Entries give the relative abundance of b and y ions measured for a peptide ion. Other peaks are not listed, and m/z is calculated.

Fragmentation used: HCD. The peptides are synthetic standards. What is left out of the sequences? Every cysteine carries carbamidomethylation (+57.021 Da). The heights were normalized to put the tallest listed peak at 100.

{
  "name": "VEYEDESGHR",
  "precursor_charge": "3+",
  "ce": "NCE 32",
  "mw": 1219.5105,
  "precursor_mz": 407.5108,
  "peak_list": [[175.119, 37, "y1"], [228.619, 6, "y4(2+)"], [229.118, 40, "b2"], [312.178, 18, "y2"], [350.654, 11, "y6(2+)"], [369.199, 37, "y3"], [456.231, 84, "y4"], [496.707, 11, "y8(2+)"], [585.274, 54, "y5"], [700.301, 100, "y6"], [829.344, 73, "y7"], [992.407, 11, "y8"]]
}

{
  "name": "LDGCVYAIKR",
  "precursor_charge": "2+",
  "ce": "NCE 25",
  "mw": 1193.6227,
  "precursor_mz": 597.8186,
  "peak_list": [[175.119, 8, "y1"], [229.118, 12, "b2"], [286.140, 4, "b3"], [303.214, 9, "y2"], [375.237, 1, "y6(2+)"], [416.298, 6, "y3"], [446.170, 9, "b4"], [455.252, 5, "y7(2+)"], [483.763, 100, "y8(2+)"], [487.335, 15, "y4"], [541.277, 37, "y9(2+)"], [545.239, 6, "b5"], [650.398, 43, "y5"], [708.302, 2, "b6"], [749.467, 19, "y6"], [779.339, 3, "b7"], [892.423, 2, "b8"], [909.497, 4, "y7"], [966.519, 17, "y8"], [1081.546, 7, "y9"]]
}

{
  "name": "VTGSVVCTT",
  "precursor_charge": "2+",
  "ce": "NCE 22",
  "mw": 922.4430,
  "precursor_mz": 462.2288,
  "peak_list": [[120.066, 89, "y1"], [201.123, 93, "b2"], [221.113, 80, "y2"], [345.177, 20, "b4"], [381.144, 100, "y3"], [444.245, 66, "b5"], [480.212, 29, "y4"], [543.314, 47, "b6"], [579.281, 5, "y5"], [703.344, 29, "b7"], [723.334, 10, "y7"], [804.392, 17, "b8"], [824.382, 8, "y8"]]
}

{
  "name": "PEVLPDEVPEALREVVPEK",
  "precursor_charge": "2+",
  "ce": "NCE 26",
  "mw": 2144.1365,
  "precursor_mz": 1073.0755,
  "peak_list": [[147.113, 2, "y1"], [227.103, 17, "b2"], [326.171, 41, "b3"], [373.208, 100, "y3"], [439.255, 37, "b4"], [472.277, 10, "y4"], [536.308, 3, "b5"], [571.345, 3, "y5"], [651.335, 13, "b6"], [700.388, 1, "y6"], [747.912, 2, "y13(2+)"], [780.377, 9, "b7"], [837.441, 2, "b15(2+)"], [853.952, 42, "y15(2+)"], [856.489, 3, "y7"], [879.446, 24, "b8"], [886.975, 19, "b16(2+)"], [910.494, 19, "y16(2+)"], [935.501, 4, "b17(2+)"], [960.028, 14, "y17(2+)"], [1000.023, 15, "b18(2+)"], [1040.610, 6, "y9"], [1105.541, 4, "b10"], [1266.705, 38, "y11"], [1365.774, 6, "y12"], [1494.816, 8, "y13"], [1673.875, 5, "b15"], [1706.896, 22, "y15"], [1772.943, 20, "b16"]]
}

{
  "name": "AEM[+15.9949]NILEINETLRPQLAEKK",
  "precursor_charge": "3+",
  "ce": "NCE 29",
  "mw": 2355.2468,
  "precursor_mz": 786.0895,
  "peak_list": [[147.113, 6, "y1"], [201.087, 7, "b2"], [275.208, 8, "y2"], [348.122, 9, "b3"], [404.250, 2, "y3"], [462.165, 11, "b4"], [475.287, 2, "y4"], [575.249, 14, "b5"], [592.362, 1, "y10(2+)"], [656.883, 1, "y11(2+)"], [688.333, 3, "b6"], [713.904, 10, "y12(2+)"], [770.446, 21, "y13(2+)"], [813.483, 3, "y7"], [834.968, 32, "y14(2+)"], [891.510, 100, "y15(2+)"], [948.052, 13, "y16(2+)"], [1005.073, 21, "y17(2+)"], [1078.591, 8, "y18(2+)"]]
}